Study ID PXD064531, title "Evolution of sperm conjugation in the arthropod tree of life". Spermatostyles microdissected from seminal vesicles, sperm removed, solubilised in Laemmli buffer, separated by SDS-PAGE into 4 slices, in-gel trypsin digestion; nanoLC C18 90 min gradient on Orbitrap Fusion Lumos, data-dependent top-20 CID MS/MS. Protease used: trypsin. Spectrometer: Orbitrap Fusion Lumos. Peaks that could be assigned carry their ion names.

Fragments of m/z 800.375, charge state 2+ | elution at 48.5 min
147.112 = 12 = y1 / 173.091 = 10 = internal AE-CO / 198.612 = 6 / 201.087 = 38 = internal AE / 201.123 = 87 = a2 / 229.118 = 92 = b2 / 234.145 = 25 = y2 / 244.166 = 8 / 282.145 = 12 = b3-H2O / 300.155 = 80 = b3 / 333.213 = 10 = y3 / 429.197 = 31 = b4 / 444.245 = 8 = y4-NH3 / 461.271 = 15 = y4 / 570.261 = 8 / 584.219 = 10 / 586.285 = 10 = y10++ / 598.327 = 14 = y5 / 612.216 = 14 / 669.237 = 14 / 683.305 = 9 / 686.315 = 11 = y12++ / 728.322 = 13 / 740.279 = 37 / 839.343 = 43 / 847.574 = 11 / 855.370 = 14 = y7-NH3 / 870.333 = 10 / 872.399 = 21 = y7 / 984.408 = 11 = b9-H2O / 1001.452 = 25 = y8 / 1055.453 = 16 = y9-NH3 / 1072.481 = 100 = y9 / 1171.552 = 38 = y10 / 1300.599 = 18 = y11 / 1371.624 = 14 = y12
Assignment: DLAEVAEC[Carbamidomethyl]NHQVSK
Estimated probability: 99%
Lower-ranked matches: -
Modifications: carbamidomethylation on C8
Elemental formula: C65H106N20O25S
Monoisotopic mass: 1598.7359 Da
Matched intensity: 80%
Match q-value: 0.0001
Residues the ladder does not order: D1-L2, C8-N9